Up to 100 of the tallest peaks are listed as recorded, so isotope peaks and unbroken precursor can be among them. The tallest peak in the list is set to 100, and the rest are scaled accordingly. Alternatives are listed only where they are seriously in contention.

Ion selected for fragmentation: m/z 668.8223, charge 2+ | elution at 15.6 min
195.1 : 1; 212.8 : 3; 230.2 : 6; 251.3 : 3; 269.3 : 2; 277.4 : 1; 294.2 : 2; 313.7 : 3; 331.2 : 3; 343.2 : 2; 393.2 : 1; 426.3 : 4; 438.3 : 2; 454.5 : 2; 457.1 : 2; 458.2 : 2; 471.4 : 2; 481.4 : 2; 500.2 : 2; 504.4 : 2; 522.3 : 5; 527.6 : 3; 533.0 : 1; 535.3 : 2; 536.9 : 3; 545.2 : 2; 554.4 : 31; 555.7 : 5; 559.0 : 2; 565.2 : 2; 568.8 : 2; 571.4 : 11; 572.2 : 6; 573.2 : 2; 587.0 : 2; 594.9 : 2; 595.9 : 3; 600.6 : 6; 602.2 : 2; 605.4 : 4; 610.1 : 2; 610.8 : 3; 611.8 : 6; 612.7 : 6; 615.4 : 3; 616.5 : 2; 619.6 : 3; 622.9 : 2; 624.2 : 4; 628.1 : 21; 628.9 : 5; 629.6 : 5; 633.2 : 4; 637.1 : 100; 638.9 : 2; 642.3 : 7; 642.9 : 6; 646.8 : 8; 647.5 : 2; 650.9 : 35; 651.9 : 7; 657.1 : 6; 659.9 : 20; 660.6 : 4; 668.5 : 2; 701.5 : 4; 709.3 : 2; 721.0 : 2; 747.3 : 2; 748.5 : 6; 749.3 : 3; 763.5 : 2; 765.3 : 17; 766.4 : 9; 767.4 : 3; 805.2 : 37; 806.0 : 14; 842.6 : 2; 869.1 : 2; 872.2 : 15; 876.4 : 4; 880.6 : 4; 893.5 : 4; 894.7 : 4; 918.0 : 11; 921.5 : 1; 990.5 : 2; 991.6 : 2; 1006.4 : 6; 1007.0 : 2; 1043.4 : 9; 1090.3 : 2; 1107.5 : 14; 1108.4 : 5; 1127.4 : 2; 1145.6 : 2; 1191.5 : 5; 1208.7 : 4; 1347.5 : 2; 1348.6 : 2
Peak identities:
230.2 b2+
294.2 y2+
331.2 b3+
426.3 b4-H2O+
457.1 y3+
554.4 y9++
571.4 y4+
659.9 precursor-H2O++
765.3 y6+
876.4 y7-NH3+
880.6 b8+
893.5 y7+
1006.4 y8+
1043.4 b9+
1107.5 y9+
1108.4 y9+ 13C
Hits:
  TQTLQGHNYM[+15.9949]K: very high
Modifications: oxidation on M10
Elemental formula: C56H89N17O19S
Precursor mass error: +4.4 ppm
Bonds covered: 7 of 10
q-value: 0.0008
Measured neutral mass: 1335.630 Da
Residues the ladder does not order: T1-Q2, G6-H7, M10-K11

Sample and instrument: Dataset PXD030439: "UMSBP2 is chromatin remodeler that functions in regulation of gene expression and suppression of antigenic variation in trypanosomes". The sample was sourced from Trypanosoma brucei. The study examines whether the Trypanosoma brucei zinc-finger protein UMSBP2 acts as a chromatin remodeler. Proteins binding UMSBP2 were captured from cell lysate on an affinity column carrying UMSBP2, eluted with high salt, separated by SDS-PAGE, and gel bands were identified by LC-MS/MS. Cell lysate passed over TbUMSBP2 affinity column; high-salt eluates separated by SDS-PAGE, bands excised and trypsin-digested; peptides analysed by LC-MS/MS on LTQ Orbitrap. Recorded for this sample: material: cell lysate; treatment: affinity pull-down with TbUMSBP2 bait; extract: high-salt eluate, SDS-PAGE gel band, tryptic digest. The protease here was trypsin. Instrument = LTQ Orbitrap; fragmentation = CID. Fragment tolerance: 0.5 m/z.